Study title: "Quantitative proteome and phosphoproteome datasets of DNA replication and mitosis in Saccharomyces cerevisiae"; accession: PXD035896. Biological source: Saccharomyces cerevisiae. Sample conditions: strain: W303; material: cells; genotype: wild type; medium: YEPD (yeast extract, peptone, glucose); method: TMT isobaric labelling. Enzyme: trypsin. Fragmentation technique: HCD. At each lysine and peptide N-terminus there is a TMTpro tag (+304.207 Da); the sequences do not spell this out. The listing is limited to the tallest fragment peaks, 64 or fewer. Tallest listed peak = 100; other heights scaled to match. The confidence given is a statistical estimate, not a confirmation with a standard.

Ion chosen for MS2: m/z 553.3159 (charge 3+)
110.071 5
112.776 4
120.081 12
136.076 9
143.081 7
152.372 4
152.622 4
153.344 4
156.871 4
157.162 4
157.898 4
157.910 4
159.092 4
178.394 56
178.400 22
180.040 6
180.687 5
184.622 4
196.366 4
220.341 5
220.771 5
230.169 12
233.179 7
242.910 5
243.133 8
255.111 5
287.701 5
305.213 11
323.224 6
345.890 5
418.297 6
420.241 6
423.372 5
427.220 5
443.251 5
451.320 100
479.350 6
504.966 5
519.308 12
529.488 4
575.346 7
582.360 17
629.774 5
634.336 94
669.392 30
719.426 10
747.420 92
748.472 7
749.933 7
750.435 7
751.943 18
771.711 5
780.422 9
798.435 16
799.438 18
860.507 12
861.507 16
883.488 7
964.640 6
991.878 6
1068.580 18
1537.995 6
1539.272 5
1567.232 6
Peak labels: 451.320 is y1 | 582.360 is y2 | 669.392 is y3 | 798.435 is y4 | 420.241 is b1 | 519.308 is b2 | 634.336 is b3 | 747.420 is b4 | 860.507 is b5 | 780.422 is y4-18 | 719.426 is a4 | 243.133 is internal IE | 443.251 is internal LIES | 305.213 is tag ion
Peptide call: DVDLIESMK (almost certain, 99%)
Formula: C60[13C]14H126N12[15N]4O23S
Precursor mass error: +0.3 ppm
Cleavages seen: 8 of 8
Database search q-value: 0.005
Protein match: V-type proton ATPase subunit E (VMA4, P22203)
Precursor neutral mass: 1656.926 Da
Order taken from the database: none